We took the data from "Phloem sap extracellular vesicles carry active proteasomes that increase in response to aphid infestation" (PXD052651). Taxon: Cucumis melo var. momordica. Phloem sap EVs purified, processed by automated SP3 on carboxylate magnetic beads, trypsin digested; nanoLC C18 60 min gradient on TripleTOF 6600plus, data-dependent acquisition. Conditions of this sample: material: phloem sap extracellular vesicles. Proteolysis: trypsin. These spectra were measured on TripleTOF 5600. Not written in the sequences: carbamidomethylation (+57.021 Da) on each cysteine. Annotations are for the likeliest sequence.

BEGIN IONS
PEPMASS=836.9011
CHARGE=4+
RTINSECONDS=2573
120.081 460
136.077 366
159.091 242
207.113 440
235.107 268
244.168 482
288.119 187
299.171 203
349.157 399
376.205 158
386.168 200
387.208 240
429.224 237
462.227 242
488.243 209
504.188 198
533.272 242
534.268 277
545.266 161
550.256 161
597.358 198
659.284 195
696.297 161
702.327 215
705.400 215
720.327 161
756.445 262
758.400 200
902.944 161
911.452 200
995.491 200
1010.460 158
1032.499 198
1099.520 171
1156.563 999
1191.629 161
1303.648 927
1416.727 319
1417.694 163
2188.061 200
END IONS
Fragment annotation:
m/z 244.168: y2 +PK
m/z 1099.520: y10
m/z 1156.563: y11 +G
m/z 1303.648: y12 +F
m/z 1416.727: y13 +L
m/z 758.400: y14++ +V
m/z 2188.061: y21
m/z 235.107: b2 +SF
m/z 349.157: b3 +N
m/z 462.227: b4 +L
m/z 533.272: b5 +A
m/z 702.327: b6-NH3
m/z 207.113: a2
m/z 288.119: GET internal
m/z 299.171: NLA internal
m/z 386.168: GDNV internal
m/z 120.081: Imm-F
m/z 136.077: Imm-Y
m/z 159.091: Imm-W
Proposed sequence: SFNLAWQFYGDNVGETVLFGDNNPESAKPK
Confidence in the match: 90%
Theoretical neutral mass: 3343.5786 Da
Error: -1.0 ppm
Matched intensity: 62%
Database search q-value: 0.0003
Protein: monodehydroascorbate reductase (NADH) (E5676_scaffold352G003660, A0A5D3DNM4)
Measured neutral mass: 3343.575 Da